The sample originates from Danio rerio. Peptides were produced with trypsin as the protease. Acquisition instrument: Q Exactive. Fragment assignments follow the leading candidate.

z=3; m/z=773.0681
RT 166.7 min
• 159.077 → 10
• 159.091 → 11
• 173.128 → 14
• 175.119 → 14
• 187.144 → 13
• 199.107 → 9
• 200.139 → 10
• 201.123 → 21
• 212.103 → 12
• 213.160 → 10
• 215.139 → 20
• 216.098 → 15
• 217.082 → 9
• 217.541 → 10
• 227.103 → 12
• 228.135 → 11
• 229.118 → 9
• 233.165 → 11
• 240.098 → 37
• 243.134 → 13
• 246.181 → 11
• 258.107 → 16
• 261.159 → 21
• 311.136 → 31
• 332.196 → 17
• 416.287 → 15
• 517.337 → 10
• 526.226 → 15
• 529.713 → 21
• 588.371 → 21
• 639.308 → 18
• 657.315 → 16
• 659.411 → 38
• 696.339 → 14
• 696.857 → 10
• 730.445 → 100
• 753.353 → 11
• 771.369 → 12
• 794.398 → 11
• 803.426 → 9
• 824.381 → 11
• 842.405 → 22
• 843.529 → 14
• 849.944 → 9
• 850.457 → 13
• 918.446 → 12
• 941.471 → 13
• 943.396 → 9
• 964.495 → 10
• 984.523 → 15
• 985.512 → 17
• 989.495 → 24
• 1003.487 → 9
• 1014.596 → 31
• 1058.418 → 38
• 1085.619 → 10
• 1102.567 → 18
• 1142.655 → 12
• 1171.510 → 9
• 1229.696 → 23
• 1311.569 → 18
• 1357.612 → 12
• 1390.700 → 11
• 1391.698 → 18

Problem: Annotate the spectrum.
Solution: y2 +VK at 246.181, y4 +GL at 416.287, y5 +T at 517.337, y6 +A at 588.371, y7 +A at 659.411, y8 +A at 730.445, y9 +I at 843.529, y11 +GN at 1014.596, y12 +A at 1085.619, y13 +G at 1142.655, y14 +S at 1229.696, b2 +EQ at 258.107, b6 at 657.315, b8 +GG at 771.369, b9 +A at 842.405, b10 +V at 941.471, b2-18 at 240.098, b3-18 at 311.136, b5-18 at 526.226, b6-18 at 639.308, b7-18 at 696.339, b8-18 at 753.353, b9-18 at 824.381, internal AS at 159.077, internal NI-28 at 200.139, internal LV at 213.160, internal SQ at 216.098, internal NI at 228.135

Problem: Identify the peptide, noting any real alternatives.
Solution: EQASQLGGAVM[Oxidation]SGAGNIAAATGLVK (99%)

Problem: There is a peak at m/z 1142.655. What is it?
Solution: The identity of the m/z 1142.655 peak is y13: the last 13 residues (GAGNIAAATGLVK), charge 1+.

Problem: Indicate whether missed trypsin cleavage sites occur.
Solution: No, none.

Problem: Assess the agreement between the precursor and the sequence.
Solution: theoretical_mz=773.0654; error=+3.5 ppm.